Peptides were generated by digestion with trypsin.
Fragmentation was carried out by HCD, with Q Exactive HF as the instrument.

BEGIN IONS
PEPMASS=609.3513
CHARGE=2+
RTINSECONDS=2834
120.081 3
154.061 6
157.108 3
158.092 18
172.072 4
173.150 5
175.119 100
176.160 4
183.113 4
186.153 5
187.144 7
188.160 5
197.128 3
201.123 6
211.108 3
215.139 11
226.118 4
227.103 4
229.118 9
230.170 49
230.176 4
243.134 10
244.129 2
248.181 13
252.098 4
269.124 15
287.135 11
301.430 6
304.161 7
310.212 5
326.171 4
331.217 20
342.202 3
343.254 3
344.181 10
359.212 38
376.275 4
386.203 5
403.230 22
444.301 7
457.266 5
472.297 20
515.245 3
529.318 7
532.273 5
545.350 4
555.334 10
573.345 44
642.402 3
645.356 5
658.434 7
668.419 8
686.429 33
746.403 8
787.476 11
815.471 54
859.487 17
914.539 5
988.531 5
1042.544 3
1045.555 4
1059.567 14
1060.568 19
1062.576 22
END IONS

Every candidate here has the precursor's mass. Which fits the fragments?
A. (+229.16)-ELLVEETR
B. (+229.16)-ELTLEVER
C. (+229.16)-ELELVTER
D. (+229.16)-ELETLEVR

Result: B, (+229.16)-ELTLEVER. Matched b and y ion counts: 5 for A, 13 for B, 7 for C and 7 for D.

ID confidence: high, 99%
Peak assignments: 175.12 y1; 304.16 y2; 403.23 y3; 532.27 y4; 645.36 y5; 746.40 y6; 859.49 y7; 359.21 b1; 472.30 b2; 573.35 b3; 686.43 b4; 815.47 b5; 914.54 b6; 157.11 y1-H2O; 158.09 y1-NH3; 287.14 y2-NH3; 386.20 y3-NH3; 515.25 y4-NH3; 555.33 b3-H2O; 668.42 b4-H2O; 331.22 a1; 444.30 a2; 545.35 a3; 658.43 a4; 787.48 a5; 187.14 internal LT-CO; 197.13 internal LT-H2O; 201.12 internal EV-CO; 211.11 internal EV-H2O; 215.14 internal LT; 229.12 internal EV; 243.13 internal LE; 326.17 internal TLE-H2O; 342.20 internal LEV; 344.18 internal TLE; 457.27 internal LTLE; 230.17 intact tag